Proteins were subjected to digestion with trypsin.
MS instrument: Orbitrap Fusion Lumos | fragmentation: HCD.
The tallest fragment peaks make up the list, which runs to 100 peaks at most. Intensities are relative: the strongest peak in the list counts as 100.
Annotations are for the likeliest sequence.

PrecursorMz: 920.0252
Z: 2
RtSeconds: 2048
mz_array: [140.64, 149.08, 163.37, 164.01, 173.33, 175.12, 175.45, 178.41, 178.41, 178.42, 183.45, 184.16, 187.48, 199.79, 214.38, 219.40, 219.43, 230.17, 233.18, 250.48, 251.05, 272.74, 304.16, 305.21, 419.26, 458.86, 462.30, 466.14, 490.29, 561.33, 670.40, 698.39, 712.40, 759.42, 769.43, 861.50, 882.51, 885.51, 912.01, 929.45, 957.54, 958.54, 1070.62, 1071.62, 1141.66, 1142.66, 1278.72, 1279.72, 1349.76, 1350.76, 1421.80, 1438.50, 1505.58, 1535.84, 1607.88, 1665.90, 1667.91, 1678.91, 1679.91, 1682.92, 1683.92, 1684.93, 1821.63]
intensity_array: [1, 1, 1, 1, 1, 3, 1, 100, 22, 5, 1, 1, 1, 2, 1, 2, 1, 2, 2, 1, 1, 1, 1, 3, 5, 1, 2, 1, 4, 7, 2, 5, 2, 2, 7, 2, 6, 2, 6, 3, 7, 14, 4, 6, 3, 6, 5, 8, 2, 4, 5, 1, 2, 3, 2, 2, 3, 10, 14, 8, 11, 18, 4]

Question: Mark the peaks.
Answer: 175.12 y1, 304.16 y2, 305.21 tag ion, 419.26 b1, 462.30 a2, 490.29 b2, 561.33 b3, 670.40 a4, 698.39 b4, 769.43 b5, 882.51 b6, 957.54 y9, 1070.62 y10, 1141.66 y11, 1278.72 y12, 1279.72 y12 M+1, 1349.76 y13

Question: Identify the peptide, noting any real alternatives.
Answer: (+304.21)-NAAHALPTTLGALER
Certainty: 99%

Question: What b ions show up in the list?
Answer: b1, b2, b3, b4, b5 and b6.